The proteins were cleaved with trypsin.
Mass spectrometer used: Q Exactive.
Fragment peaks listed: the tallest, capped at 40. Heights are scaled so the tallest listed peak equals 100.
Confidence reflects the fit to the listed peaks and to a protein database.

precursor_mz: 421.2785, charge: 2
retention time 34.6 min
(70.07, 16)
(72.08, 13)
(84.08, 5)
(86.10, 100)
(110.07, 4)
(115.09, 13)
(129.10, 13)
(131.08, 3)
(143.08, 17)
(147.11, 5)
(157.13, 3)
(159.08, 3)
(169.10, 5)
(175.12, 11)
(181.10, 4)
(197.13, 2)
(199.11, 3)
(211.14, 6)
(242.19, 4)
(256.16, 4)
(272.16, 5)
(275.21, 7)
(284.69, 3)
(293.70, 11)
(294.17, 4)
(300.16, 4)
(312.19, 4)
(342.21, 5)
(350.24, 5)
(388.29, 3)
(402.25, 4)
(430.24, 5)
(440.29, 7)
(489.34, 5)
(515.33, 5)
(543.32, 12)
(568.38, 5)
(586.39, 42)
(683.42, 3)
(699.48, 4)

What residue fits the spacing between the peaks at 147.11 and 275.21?
Gap: 128.10 | Match: lysine (K) | Residue mass: 128.09

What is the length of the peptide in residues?
Length: 8 residues.

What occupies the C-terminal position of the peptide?
Lysine, written K.

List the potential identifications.
AALPTIKK
Confidence in the match: 99%
Lower-ranked matches: nothing close

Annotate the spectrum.
70.07: imm P
84.08: imm K-NH3
86.10: imm L/I
115.09: a2
129.10: y1-H2O
143.08: b2
147.11: y1
181.10: PT-H2O internal
199.11: PT internal
211.14: LP internal
242.19: IK internal
256.16: b3
275.21: y2
284.69: y5-H2O++
293.70: y5++
312.19: LPT internal
350.24: y6++
388.29: y3
440.29: PTIK internal
489.34: y4
568.38: y5-H2O
586.39: y5
699.48: y6

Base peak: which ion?
m/z 86.10 is imm L/I: the immonium ion of leucine or isoleucine.

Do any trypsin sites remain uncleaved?
Missed cleavages: 1; C-terminal to K7.

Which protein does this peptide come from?
Phosphoglycerate kinase (pgk, A0A9R0NVD3), residues 42 to 49.